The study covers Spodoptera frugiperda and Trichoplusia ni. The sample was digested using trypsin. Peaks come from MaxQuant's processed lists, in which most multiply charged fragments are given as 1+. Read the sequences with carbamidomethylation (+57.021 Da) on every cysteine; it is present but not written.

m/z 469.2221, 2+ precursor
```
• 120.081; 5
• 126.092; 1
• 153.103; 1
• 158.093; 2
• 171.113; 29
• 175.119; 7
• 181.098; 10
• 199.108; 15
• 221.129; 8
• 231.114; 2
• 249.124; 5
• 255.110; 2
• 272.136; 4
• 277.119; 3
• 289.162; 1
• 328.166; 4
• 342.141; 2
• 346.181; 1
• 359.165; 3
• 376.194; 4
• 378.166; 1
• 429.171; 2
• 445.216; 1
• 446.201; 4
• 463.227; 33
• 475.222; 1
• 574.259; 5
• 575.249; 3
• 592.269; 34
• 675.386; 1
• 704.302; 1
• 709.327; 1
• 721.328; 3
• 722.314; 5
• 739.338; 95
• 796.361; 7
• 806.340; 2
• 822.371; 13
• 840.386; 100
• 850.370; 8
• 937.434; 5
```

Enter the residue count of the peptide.
Number of residues: 8.

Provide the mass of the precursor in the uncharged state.
936.430 Da, found by subtracting 1.00728 from the m/z and multiplying the difference by 2.

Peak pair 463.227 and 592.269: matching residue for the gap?
The residue matching the gap of 129.042 is glutamate (E), residue mass 129.043.

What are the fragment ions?
175.12 y1 +R
289.16 y2 +N
376.19 y3 +S
463.23 y4 +S
592.27 y5 +E
739.34 y6 +F
840.39 y7 +T
199.11 b2 +PT
346.18 b3 +F
475.22 b4 +E
158.09 y1-NH3
272.14 y2-NH3
359.17 y3-NH3
445.22 y4-H2O
446.20 y4-NH3
574.26 y5-H2O
721.33 y6-H2O
722.31 y6-NH3
822.37 y7-H2O
181.10 b2-H2O
328.17 b3-H2O
171.11 a2
937.43 p
221.13 int TF-CO
231.11 int TF-H2O
249.12 int TF
277.12 int FE
378.17 int TFE
120.08 immonium F

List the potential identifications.
1. PTFESSNR, probability 0.99

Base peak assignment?
m/z 840.386 is assigned as y7, that is, the last 7 residues (TFESSNR), charge 1+.